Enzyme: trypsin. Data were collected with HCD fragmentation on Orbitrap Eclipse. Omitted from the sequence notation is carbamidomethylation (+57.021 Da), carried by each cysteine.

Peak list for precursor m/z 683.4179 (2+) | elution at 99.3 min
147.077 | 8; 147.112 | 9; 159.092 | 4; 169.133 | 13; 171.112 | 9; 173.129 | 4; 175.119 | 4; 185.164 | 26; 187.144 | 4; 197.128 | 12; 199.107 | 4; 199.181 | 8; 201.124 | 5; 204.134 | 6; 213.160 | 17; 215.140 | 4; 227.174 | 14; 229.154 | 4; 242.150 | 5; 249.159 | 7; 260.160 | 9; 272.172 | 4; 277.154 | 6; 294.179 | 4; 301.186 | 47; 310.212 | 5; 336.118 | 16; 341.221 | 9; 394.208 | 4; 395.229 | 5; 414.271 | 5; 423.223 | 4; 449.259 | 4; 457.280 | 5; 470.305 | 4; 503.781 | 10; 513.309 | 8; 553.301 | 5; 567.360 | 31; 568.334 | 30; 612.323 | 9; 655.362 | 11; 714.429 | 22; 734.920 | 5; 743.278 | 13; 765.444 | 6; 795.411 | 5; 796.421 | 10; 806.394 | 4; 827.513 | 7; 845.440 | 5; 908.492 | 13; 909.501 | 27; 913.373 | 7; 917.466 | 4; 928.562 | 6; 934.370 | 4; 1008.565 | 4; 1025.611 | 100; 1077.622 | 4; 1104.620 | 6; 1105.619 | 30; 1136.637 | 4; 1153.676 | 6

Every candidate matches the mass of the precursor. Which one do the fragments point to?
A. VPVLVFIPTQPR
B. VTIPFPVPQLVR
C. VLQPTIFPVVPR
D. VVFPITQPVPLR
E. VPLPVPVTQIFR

Chosen: C (VLQPTIFPVVPR).

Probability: 90%
Explained peaks: 175.119 is y1, 272.172 is y2, 470.305 is y4, 567.360 is y5, 714.429 is y6, 827.513 is y7, 928.562 is y8, 1025.611 is y9, 513.309 is y9^2+, 1153.676 is y10, 213.160 is b2, 341.221 is b3, 1136.637 is y10-NH3, 568.334 is y10-H2O^2+, 1077.622 is b10-NH3, 185.164 is a2, 169.133 is int(PV-CO), 171.112 is int(PT-CO), 187.144 is int(TI-CO), 197.128 is int(PV), 199.107 is int(PT), 215.140 is int(TI), 242.150 is int(LQ), 457.280 is int(IFPV)